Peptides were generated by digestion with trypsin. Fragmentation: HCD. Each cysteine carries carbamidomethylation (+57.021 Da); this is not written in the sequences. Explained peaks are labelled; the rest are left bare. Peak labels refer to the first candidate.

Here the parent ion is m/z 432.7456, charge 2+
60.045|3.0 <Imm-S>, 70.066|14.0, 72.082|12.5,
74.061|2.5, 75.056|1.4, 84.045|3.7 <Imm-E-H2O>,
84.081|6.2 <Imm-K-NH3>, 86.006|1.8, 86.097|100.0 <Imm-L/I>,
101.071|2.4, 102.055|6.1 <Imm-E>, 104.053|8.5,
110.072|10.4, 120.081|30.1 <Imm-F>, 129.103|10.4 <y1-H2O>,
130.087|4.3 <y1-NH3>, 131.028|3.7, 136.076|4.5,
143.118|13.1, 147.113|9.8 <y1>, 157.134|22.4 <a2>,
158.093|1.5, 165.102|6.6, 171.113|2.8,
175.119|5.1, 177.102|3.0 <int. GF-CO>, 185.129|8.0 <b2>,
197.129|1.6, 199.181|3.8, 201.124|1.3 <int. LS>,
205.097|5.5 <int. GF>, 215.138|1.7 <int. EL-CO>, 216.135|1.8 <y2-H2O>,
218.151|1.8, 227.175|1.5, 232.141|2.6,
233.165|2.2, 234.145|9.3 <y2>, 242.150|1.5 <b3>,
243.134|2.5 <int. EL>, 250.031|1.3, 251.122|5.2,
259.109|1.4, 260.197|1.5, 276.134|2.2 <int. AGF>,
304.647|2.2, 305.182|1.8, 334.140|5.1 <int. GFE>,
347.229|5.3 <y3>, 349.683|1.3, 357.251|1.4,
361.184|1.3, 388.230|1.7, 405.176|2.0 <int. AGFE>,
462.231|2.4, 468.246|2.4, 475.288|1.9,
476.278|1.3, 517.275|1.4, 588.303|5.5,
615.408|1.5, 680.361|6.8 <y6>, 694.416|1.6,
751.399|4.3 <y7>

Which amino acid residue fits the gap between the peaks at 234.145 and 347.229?
A gap of 113.084 fits leucine or isoleucine (L/I), residue mass 113.084.

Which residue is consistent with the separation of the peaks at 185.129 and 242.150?
Observed difference: 57.021. Matching residue: glycine (G). Residue mass: 57.021.

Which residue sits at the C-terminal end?
K, lysine.

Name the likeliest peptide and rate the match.
LAGFELSK (confident, 99%)

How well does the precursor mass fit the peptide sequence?
Expected m/z 432.7449; deviation +1.6 ppm.

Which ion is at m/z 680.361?
At m/z 680.361: y6, corresponding to the last 6 residues (GFELSK), charge 1+.